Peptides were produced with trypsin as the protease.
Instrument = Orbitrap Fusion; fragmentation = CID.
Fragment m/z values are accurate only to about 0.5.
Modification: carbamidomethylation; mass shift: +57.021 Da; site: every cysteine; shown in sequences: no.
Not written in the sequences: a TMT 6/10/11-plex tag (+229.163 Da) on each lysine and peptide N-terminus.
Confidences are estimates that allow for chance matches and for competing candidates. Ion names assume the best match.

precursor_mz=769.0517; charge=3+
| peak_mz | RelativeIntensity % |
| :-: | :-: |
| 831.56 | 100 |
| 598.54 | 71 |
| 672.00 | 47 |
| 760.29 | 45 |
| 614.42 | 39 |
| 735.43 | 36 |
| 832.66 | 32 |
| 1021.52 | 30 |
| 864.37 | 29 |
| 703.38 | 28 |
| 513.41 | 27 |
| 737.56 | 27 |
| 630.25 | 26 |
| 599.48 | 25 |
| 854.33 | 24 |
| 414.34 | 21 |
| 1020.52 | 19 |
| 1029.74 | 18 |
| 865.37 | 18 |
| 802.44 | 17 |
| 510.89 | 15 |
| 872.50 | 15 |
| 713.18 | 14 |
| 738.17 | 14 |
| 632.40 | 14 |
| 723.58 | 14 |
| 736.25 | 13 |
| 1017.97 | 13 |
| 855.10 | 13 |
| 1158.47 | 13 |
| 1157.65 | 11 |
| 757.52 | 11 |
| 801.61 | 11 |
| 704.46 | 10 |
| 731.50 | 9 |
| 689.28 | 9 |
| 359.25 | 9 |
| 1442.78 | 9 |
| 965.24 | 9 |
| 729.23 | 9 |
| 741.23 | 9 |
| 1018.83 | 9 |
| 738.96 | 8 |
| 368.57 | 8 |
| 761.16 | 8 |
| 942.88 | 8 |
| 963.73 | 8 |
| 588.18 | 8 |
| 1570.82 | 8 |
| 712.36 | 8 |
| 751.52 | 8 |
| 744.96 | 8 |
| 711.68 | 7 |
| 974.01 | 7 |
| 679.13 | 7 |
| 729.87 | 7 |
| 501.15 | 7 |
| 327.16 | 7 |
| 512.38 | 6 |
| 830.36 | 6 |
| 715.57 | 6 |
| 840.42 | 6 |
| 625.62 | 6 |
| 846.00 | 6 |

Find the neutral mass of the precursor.
Neutral mass: 2304.133 Da; formula: (m/z − 1.00728) × 3.

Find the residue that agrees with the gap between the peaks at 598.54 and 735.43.
The spacing of 136.89 matches histidine (H), whose residue mass is 137.06.

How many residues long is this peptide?
20 amino acid residues.

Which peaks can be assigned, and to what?
y4 at 414.34, y5 +S at 501.15, y6 +P at 598.54, y7 +H at 735.43, y7 2+ at 368.57, y8 +E at 864.37, y9 +V at 963.73, y10 +G at 1020.52, y10 2+ at 510.89, y13 2+ +TQQ at 689.28, y14 2+ +P at 738.17, y19 2+ at 974.01, b1 +E at 359.25, b3 +QT at 588.18, b4 +D at 703.38, b5 +G at 760.29, b6 +A at 831.56, b8 +PT at 1029.74, b9 +Q at 1157.65, b11 2+ +QG at 672.00, b13 +VE at 1570.82, b14 2+ +H at 854.33, b18 2+ at 1017.97, y19-H2O 2+ at 965.24, b12-H2O 2+ at 712.36, y6 isotope at 599.48, b4 isotope at 704.46, y7 isotope at 736.25, b5 isotope at 761.16, b6 isotope at 832.66, y8 isotope at 865.37

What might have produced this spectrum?
EQTDGAPTQQGVEHPSAAPR (prob. 99%)

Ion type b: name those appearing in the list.
b1, b3, b4, b5, b6, b8, b9, b11, b13, b14 and b18.

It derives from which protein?
Nuclear pore protein (PAPYR_2077, A0ABQ8UST2), residues 440 to 459.

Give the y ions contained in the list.
y4, y5, y6, y7, y8, y9, y10, y13, y14 and y19.

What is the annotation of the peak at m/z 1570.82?
The identity of the m/z 1570.82 peak is b13: the first 13 residues (EQTDGAPTQQGVE), charge 1+.